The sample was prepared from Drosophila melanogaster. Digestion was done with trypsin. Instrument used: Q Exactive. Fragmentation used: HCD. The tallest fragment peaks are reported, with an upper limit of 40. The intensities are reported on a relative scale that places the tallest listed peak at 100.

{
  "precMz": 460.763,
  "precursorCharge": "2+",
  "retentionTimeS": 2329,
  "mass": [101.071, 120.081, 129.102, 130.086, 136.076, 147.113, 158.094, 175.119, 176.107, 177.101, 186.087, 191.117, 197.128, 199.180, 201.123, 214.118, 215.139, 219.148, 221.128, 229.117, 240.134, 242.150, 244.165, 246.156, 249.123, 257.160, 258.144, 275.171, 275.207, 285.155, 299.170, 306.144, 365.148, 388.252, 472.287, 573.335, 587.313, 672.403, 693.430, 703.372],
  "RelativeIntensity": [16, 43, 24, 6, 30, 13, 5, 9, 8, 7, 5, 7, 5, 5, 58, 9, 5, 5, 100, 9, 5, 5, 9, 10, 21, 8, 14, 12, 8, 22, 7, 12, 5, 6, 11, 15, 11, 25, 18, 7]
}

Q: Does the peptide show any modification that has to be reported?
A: No, there is none to report.

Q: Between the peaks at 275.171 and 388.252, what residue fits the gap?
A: The gap amounts to 113.081; the matching residue is leucine or isoleucine (L/I) at residue mass 113.084.

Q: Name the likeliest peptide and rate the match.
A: TFVNALQK, probability 0.99

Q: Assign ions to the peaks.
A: 101.071 [Imm-Q], 120.081 [Imm-F], 129.102 [y1-H2O], 130.086 [y1-NH3], 147.113 [y1], 186.087 [int(NA)], 214.118 [int(VN)], 221.128 [a2], 242.150 [int(LQ)], 249.123 [b2], 257.160 [y2-H2O], 258.144 [y2-NH3], 275.171 [y2], 285.155 [int(VNA)], 299.170 [int(NAL)], 388.252 [y3], 573.335 [y5], 672.403 [y6]

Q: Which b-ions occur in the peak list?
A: b2.

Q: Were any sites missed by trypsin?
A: Missed cleavages: none.

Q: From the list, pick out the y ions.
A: y1, y2, y3, y5 and y6.